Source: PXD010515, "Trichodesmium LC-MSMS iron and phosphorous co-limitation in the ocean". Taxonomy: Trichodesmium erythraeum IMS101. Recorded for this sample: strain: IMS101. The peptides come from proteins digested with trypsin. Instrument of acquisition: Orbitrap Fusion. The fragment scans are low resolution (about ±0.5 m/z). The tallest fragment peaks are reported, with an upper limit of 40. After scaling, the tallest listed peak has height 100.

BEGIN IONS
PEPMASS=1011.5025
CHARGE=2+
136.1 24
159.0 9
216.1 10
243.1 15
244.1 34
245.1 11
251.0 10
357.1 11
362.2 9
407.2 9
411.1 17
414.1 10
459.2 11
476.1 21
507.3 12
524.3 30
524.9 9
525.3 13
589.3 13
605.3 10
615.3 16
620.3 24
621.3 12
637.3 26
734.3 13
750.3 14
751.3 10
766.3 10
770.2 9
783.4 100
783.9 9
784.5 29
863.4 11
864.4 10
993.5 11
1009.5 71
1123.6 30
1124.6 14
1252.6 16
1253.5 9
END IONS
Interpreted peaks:
615.3 y5
783.4 y7 +PA
1009.5 y9 +PE
1123.6 y10 +N
1252.6 y11 +E
244.1 b2 +GW
407.2 b3 +Y
770.2 b6 +SYL
243.1 y2-NH3
766.3 y7-NH3
476.1 b4-H2O
216.1 a2
136.1 immonium Y
159.0 immonium W
1124.6 y10 M+1
1253.5 y11 M+1
Matches:
- GWYSYLENPEPANQLIK (prob. 90%)
Error: +0.5 ppm | Matched intensity: 54% | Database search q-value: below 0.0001 | Source protein: Putative secreted protein (Tery_0706, Q118D4) | Organism: Trichodesmium erythraeum | Residues the ladder does not order: G1-W2, S4-L6, P9-E10, P11-A12, N13-K17